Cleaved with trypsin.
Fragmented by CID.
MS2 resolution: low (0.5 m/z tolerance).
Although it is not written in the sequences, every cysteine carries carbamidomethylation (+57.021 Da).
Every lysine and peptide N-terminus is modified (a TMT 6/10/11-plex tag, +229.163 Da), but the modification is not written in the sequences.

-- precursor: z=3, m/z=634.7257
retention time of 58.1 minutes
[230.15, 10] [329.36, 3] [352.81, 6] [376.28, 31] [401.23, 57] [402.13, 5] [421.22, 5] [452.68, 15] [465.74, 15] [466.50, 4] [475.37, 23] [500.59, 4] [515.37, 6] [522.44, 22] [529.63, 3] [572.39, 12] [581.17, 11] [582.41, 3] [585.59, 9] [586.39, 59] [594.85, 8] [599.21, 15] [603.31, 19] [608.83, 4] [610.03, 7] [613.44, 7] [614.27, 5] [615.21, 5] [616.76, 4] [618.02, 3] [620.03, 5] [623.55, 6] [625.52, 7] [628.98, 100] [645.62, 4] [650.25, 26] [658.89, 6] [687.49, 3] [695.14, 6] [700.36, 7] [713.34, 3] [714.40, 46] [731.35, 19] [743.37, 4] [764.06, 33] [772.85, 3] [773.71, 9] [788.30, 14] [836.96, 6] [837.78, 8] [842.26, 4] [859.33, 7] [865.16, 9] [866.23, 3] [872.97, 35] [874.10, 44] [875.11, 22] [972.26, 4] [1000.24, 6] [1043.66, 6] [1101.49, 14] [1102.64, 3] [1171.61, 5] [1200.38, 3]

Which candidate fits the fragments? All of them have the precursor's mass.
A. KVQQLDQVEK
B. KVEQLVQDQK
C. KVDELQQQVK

C
How many b and y ions does each candidate match? 5 for A, 4 for B and 17 for C.

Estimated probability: 99%
Peak labels: y1 376.28, b3^2 401.23, b4^2 465.74, y2 475.37, b5^2 522.44, b6^2 586.39, y3 603.31, y8^2 608.83, precursor-H2O^3 628.98, b7^2 650.25, y4-H2O 713.34, b8^2 714.40, y4 731.35, b9^2 764.06, y5 859.33, b5 1043.66, y7 1101.49, y7+i 1102.64, b6 1171.61